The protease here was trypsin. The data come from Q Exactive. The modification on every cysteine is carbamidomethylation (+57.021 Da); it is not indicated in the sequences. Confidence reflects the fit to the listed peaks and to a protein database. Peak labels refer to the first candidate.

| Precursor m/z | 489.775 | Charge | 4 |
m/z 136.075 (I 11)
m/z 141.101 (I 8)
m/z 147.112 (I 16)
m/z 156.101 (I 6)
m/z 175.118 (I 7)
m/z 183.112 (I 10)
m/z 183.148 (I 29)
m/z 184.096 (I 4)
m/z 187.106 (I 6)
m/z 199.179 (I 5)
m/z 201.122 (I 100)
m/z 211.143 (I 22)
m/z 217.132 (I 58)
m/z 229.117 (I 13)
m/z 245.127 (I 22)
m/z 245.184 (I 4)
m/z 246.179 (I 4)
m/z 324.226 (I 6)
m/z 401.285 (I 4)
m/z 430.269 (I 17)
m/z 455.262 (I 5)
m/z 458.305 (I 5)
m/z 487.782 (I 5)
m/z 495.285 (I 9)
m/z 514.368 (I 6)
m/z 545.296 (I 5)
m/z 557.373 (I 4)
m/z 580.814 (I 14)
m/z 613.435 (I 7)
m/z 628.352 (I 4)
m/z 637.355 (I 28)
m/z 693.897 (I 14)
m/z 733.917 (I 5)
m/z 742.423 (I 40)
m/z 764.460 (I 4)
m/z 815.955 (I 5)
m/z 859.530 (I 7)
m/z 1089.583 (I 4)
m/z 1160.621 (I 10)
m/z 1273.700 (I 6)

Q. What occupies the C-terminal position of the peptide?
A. Residue: lysine (K).

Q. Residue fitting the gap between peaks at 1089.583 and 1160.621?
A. The residue matching the gap of 71.038 is alanine (A), residue mass 71.037.

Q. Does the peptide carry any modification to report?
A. No, none.

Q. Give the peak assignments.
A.
y1 +K: 147.11
y2 +V: 246.18
y7: 859.53
y7^2+: 430.27
y8^2+ +D: 487.78
y9 +D: 1089.58
y9^2+: 545.30
y10 +A: 1160.62
y10^2+: 580.81
y11 +I: 1273.70
y11^2+: 637.36
y12^2+ +I: 693.90
y13^2+ +P: 742.42
y13^3+: 495.29
y14^2+ +F: 815.96
b2 +DL: 229.12
y11-H2O^2+: 628.35
y13-NH3^2+: 733.92
a2: 201.12
internal-LP-CO: 183.15
internal-SV: 187.11
internal-LP: 211.14
internal-PF-CO: 217.13
internal-PF: 245.13
internal-PII: 324.23
internal-LPFP: 455.26

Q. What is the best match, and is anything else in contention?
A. DLPFPIIADDKRELSVK
Confidence: near certain
Could also be: none